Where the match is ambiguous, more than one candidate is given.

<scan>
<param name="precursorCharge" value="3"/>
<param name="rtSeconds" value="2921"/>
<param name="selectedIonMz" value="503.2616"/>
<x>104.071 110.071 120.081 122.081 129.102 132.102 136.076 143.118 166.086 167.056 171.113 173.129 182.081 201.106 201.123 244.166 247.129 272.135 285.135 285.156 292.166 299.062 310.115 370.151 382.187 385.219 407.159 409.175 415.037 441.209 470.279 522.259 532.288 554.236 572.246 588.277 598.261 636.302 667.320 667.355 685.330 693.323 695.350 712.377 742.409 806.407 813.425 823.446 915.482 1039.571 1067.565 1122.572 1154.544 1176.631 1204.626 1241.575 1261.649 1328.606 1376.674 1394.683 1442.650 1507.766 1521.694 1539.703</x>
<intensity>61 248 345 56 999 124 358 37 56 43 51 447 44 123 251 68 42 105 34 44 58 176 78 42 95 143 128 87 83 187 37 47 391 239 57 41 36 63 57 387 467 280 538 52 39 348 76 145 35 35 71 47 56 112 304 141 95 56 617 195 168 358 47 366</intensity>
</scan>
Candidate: RDIFYKPFHGDI (confident, 99%)
Modified residues: none
Source protein: Plexin-B2 (PLXNB2, O15031)
Protein's organism: Homo sapiens
Explained peaks: 110.071 (imm H) | 120.081 (imm F) | 132.102 (y1) | 136.076 (imm Y) | 247.129 (y2) | 272.135 (b2) | 285.135 (internal-FH) | 292.166 (internal-YK) | 310.115 (internal-HGD) | 382.187 (internal-PFH) | 385.219 (b3) | 441.209 (y4) | 532.288 (b4) | 554.236 (internal-PFHGD) | 588.277 (y5) | 667.320 (y6-H2O) | 667.355 (a5) | 685.330 (y6) | 695.350 (b5) | 813.425 (y7) | 823.446 (b6) | 1039.571 (a8) | 1067.565 (b8) | 1176.631 (a9) | 1204.626 (b9) | 1261.649 (b10) | 1376.674 (b11) | 1507.766 (p)

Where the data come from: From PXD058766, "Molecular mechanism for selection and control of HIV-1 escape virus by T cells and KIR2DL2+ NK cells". The study's record names Homo sapiens and Human immunodeficiency virus 1. Sample conditions: strain: CD4.221-C*12:02; material: B lymphoblastoid cells; treatment: HIV-1 NL4-3 PolV472A infection; genotype: virus Pol V472A mutant; time: 3 days post infection; extract: HLA class I peptides (W6/32 immunoprecipitation); fraction: odd fraction pool. Measurement was carried out with no protease digestion. The instrument was Q Exactive HF.